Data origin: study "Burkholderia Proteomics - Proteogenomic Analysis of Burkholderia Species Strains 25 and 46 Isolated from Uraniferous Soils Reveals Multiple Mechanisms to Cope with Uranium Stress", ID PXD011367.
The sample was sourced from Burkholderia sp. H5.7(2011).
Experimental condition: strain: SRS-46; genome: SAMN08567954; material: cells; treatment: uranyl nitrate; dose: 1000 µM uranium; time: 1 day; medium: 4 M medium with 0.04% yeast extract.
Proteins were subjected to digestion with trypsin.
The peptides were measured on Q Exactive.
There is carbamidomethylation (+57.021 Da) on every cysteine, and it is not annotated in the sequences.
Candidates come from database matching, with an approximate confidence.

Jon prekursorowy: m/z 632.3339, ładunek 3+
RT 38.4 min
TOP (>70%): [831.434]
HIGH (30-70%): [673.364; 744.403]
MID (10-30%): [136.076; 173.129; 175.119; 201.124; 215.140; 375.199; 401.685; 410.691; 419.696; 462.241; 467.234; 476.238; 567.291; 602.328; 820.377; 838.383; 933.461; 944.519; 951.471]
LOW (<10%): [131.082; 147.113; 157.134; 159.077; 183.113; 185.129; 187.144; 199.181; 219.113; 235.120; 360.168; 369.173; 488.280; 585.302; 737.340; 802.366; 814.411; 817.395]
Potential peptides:
* PHTHYTTLISAANLAER, probability 99%
Mass error: +5.4 ppm
Explained intensity: 91%
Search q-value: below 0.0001
Precursor neutral mass: 1893.980 Da
Marked peaks: 131.082 [int. SA-28]; 136.076 [imm(Y)]; 157.134 [int. LA-28]; 159.077 [int. SA]; 173.129 [int. IS-28]; 175.119 [y1]; 183.113 [int. IS-18]; 185.129 [int. LA]; 187.144 [int. TL-28]; 201.124 [int. IS]; 215.140 [int. TL]; 235.120 [b2]; 360.168 [b6-18^2]; 369.173 [b6^2]; 375.199 [y3]; 410.691 [b7-18^2]; 419.696 [b7^2]; 467.234 [b8-18^2]; 476.238 [b8^2]; 488.280 [y4]; 567.291 [b10-18^2]; 585.302 [y5-17]; 602.328 [y5]; 673.364 [y6]; 737.340 [b6]; 744.403 [y7]; 814.411 [y8-17]; 820.377 [b7-18]; 831.434 [y8]; 838.383 [b7]; 933.461 [b8-18]; 944.519 [y9]; 951.471 [b8]